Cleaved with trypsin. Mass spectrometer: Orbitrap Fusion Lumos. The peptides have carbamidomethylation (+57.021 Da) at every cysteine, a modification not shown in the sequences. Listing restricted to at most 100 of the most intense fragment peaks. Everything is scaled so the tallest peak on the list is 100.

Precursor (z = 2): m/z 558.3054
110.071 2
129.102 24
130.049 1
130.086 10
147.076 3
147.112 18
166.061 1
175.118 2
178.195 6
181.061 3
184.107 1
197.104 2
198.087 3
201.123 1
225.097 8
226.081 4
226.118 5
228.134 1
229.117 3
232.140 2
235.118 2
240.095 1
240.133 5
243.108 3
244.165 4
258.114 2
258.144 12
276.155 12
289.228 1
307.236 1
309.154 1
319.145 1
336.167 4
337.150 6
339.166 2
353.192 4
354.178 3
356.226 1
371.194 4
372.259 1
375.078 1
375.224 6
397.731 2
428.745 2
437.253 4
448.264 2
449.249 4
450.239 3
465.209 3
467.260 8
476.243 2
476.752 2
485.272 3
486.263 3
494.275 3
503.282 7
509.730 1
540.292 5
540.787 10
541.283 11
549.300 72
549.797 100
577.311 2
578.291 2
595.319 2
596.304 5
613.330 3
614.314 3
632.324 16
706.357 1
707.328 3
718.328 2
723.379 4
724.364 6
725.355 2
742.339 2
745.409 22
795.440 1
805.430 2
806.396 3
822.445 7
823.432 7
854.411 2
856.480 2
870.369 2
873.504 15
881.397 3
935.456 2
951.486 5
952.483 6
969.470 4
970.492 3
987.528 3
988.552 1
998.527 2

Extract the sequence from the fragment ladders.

The precursor has m/z 558.3054 and charge 2+, which gives a neutral mass of 1114.596 Da.

The y ladder begins at 19.018 (water plus a proton) and is read from the C-terminus:
y1 147.112: +128.094 = K
y2 276.155: +129.043 = E
y3 375.224: +99.069 = V
y4 503.282: +128.058 = Q
y5 632.324: +129.042 = E
y6 745.409: +113.085 = L/I
y7 873.504: +128.095 = K
From the last y ion to the intact peptide (MH+): 242.10 = a gap consistent with N + Q

The b series goes from the N-terminus, and its starting value is a proton (1.007):
b2 243.108: +242.101 = a gap consistent with N + Q
b? 613.330: +370.222 = a gap, left open

These singly charged ions give only part of the sequence: [242.101]KLEQVEK. Mass does not tell L from I, so L stands for either.

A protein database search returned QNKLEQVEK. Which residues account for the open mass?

QN accounts for the 242.101 gap (calc. 242.102).
Calculated mass 1114.598 Da; observed 1114.596 Da.

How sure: near certain
Explained peaks:
precursor-NH3 2+: 549.797
precursor-H2O 2+: 549.300
y1-H2O: 129.102
y6: 745.409
y1: 147.112
y5: 632.324
y7: 873.504
y2-H2O: 258.144
y2: 276.155
y1-NH3: 130.086
b4-NH3: 467.260
b2-H2O: 225.097
y4: 503.282
b7-NH3: 823.432
b7-H2O: 822.445
b8-H2O iso1: 952.483
y3: 375.224
b6-NH3: 724.364
b8-H2O: 951.486
b5-NH3: 596.304
y7 2+: 437.253
b2-NH3: 226.081
b3-H2O: 353.192
b6-H2O: 723.379
b6 2+: 371.194
y4-H2O: 485.272
b3-NH3: 354.178
y5-H2O: 614.314
b5: 613.330
b2: 243.108
y8 2+: 494.275
internal VE: 229.117
b5-H2O: 595.319
y7-NH3 2+: 428.745
b8-H2O 2+: 476.243
y7-NH3: 856.480
internal VE-CO: 201.123
internal QV: 228.134
internal NKL: 356.226